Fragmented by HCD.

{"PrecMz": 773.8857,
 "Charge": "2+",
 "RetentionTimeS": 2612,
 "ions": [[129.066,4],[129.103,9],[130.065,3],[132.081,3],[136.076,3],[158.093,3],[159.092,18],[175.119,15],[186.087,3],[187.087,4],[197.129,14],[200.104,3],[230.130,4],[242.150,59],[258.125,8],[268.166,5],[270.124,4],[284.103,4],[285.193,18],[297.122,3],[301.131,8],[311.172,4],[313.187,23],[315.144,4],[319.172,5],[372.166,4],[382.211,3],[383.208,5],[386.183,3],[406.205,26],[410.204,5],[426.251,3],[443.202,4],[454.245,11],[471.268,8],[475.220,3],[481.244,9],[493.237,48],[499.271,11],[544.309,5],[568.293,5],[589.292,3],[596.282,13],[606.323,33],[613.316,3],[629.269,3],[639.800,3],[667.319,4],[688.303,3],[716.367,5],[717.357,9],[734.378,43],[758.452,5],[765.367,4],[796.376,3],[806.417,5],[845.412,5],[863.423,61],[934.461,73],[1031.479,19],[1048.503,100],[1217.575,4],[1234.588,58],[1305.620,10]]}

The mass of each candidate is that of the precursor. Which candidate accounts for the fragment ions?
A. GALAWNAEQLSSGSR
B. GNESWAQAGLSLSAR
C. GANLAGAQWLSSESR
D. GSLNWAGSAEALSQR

It is A, GALAWNAEQLSSGSR.

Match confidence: almost certain, 99%
Ion assignments: 1048.50 = y10, 934.46 = y9, 863.42 = y8, 242.15 = b3, 1234.59 = y11, 493.24 = y5, 734.38 = y7, 606.32 = y6, 406.21 = y4, 313.19 = b4, 1031.48 = y10-NH3, 285.19 = a4, 159.09 = immonium W, 175.12 = y1, 596.28 = b6-NH3, 499.27 = b5, 1305.62 = y12, 717.36 = y7-NH3, 471.27 = a5, 301.13 = int(WN), 258.13 = int(AW), 319.17 = y3, 716.37 = y7-H2O, 845.41 = y8-H2O, 765.37 = precursor-NH3^2+, 230.13 = int(AW-CO), 667.32 = b7-NH3, 443.20 = int(AWNA), 372.17 = int(AWN), 129.07 = b2, 158.09 = y1-NH3, 186.09 = int(NA), 589.29 = y6-NH3, 613.32 = b6